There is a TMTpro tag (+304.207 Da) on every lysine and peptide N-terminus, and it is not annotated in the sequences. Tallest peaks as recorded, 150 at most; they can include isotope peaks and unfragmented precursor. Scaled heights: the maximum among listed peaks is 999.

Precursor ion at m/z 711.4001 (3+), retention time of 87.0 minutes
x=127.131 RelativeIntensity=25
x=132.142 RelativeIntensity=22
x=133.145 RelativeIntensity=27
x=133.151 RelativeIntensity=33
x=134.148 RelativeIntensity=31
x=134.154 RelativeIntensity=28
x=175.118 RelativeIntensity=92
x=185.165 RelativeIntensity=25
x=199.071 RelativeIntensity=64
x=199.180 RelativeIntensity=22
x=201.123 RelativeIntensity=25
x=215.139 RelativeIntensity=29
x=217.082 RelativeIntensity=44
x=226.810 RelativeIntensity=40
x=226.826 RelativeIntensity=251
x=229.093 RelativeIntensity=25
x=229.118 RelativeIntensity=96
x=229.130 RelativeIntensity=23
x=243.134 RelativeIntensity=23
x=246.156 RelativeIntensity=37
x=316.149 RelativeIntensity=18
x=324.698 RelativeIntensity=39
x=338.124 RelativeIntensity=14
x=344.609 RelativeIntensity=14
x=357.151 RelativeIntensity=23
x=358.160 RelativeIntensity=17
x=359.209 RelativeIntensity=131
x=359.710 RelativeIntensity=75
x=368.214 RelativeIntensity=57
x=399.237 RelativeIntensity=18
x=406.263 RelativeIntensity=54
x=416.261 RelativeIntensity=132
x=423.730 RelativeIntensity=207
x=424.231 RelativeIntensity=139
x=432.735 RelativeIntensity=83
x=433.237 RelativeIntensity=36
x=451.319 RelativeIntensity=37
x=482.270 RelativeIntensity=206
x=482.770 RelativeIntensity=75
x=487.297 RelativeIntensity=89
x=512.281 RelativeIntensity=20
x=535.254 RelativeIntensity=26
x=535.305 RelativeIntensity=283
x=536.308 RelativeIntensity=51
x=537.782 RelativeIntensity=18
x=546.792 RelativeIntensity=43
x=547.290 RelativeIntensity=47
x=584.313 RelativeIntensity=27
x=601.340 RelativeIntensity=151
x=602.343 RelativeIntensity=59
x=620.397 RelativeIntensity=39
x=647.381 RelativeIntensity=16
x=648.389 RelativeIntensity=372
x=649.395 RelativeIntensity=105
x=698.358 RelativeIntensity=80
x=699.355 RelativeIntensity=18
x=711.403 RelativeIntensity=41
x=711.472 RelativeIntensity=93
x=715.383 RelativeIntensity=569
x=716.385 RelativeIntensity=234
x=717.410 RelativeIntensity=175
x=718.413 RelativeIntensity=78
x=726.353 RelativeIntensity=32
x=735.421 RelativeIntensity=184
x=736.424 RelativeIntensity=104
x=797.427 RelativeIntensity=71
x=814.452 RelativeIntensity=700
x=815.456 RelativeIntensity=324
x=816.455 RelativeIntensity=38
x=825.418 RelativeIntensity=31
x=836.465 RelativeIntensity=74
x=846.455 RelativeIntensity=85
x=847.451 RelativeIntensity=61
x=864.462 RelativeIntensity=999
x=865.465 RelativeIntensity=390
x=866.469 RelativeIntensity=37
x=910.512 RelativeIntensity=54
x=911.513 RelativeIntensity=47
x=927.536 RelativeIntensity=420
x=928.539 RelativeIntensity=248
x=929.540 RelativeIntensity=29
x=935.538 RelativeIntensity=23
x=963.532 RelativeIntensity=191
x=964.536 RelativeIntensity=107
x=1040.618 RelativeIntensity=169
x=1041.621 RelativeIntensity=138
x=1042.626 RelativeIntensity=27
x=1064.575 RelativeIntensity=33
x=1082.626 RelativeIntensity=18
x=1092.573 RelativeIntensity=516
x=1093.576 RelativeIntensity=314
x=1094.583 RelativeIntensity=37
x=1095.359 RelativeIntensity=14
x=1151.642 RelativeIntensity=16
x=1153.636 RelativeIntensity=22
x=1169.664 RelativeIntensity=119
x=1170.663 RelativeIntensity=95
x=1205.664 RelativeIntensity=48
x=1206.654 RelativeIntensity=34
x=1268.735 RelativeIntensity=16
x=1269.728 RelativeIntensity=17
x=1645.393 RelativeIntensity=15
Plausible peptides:
1. TEISEVEILVNNAGLAR 99%
Molecular formula: C86[13C]7H159N23[15N]2O31
Calculated monoisotopic mass: 2131.1809 Da
Error: -1.2 ppm
Bond coverage: 15 of 16
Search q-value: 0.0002
Protein: Oxidoreductase (Bd1317, Q6MNE1)
Neutral mass: 2131.178 Da
Stretches of unproven order: G14-L15
Ions assigned: 127.13 (tag reporter), 132.14 (tag reporter), 133.15 (tag reporter), 133.15 (tag reporter), 134.15 (tag reporter), 134.15 (tag reporter), 175.12 (y1), 199.07 (int. SE-H2O), 201.12 (int. IS), 215.14 (int. EI-CO), 217.08 (int. SE), 229.09 (int. NN), 229.12 (int. EV), 229.13 (y2-NH3), 243.13 (int. EI), 246.16 (y2), 316.15 (int. SEV), 357.15 (int. NNAG), 358.16 (int. EVE), 399.24 (y4-NH3), 406.26 (b1), 416.26 (y4), 487.30 (y5), 535.31 (b2), 536.31 (b2 isotope), 584.31 (y6-NH3), 601.34 (y6), 602.34 (y6 isotope), 620.40 (a3), 648.39 (b3), 649.40 (b3 isotope), 698.36 (y7-NH3), 711.40 (parent 3+), 715.38 (y7), 716.39 (y7 isotope), 717.41 (b4-H2O), 718.41 (b4-H2O isotope), 735.42 (b4), 736.42 (b4 isotope), 797.43 (y8-NH3), 814.45 (y8), 815.46 (y8 isotope), 816.46 (y8 2nd isotope), 836.47 (a5), 846.46 (b5-H2O), 847.45 (b5-H2O isotope), 864.46 (b5), 865.47 (b5 isotope), 866.47 (b5 2nd isotope), 910.51 (y9-NH3), 911.51 (y9-NH3 isotope), 927.54 (y9), 928.54 (y9 isotope), 929.54 (y9 2nd isotope), 935.54 (a6), 963.53 (b6), 964.54 (b6 isotope), 1040.62 (y10), 1041.62 (y10 isotope), 1042.63 (y10 2nd isotope), 1064.58 (a7), 1092.57 (b7), 1093.58 (b7 isotope), 1094.58 (b7 2nd isotope), 1151.64 (y11-H2O), 1169.66 (y11), 1170.66 (y11 isotope), 1205.66 (b8), 1268.74 (y12), 1269.73 (y12 isotope)

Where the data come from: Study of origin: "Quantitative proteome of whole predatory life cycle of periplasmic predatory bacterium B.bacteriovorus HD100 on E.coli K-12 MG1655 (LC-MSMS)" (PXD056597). Source species: Bdellovibrio bacteriovorus HD100. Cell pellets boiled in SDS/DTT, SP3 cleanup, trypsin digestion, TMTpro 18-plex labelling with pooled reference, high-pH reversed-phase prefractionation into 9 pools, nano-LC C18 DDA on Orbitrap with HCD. The sample: strain: HD100 and K-12 MG1655; material: cell pellet; genotype: wild type; medium: Ca/HEPES buffer. For digestion, trypsin was used. Data were collected on Orbitrap Fusion Lumos.